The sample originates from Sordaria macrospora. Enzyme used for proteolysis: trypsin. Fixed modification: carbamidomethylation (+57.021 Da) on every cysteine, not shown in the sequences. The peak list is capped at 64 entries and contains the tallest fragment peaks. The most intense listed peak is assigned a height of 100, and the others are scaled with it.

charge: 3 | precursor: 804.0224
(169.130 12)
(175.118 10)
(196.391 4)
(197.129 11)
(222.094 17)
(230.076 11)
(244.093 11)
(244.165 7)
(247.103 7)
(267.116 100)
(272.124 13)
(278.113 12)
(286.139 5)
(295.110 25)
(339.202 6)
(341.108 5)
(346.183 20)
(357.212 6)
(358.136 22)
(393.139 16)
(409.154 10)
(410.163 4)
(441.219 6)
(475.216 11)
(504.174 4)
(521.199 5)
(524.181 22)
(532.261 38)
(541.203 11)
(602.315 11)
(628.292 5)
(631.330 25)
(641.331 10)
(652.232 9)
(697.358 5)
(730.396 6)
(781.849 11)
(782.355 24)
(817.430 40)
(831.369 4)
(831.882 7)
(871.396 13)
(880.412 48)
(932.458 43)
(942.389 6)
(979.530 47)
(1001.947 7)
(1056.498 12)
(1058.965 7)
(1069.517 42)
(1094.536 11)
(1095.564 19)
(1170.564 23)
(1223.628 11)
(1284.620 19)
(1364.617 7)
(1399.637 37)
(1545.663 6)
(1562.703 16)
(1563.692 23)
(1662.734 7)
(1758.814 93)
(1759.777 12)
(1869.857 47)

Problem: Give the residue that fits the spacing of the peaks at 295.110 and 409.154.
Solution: gap=114.044; residue=asparagine (N); residue mass=114.043

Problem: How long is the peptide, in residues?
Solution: It has 20 residues.

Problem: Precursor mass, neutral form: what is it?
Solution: M = (m/z − 1.00728) × 3 = 2409.045 Da.

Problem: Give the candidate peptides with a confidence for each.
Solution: {"MYNDQPVYDNTHDSVVWGNR": "very high, 99%"}

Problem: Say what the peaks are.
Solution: {"y1": 175.12, "y3": 346.18, "y4": 532.26, "y5": 631.33, "y6": 730.40, "y7": 817.43, "y8": 932.46, "y9": 1069.52, "y10": 1170.56, "y12": 1399.64, "y13": 1562.70, "y13^2": 781.85, "y15": 1758.81, "b2": 295.11, "b3": 409.15, "b4": 524.18, "b5": 652.23, "y13-NH3": 1545.66, "y15-NH3^2": 871.40, "y16-NH3": 1869.86, "a2": 267.12, "internal-PV": 197.13, "internal-ND": 230.08, "internal-DQ": 244.09, "internal-YN": 278.11, "internal-NDQ": 358.14, "internal-YND": 393.14, "internal-PVYD": 475.22, "internal-YNDQ": 521.20}
Likely interfering peptide: VDGLQDPLQSIHER, 2+, precursor 803.91. Ions: b3 272.12, y3 441.22, b6 628.29, y5 641.33, y8 979.53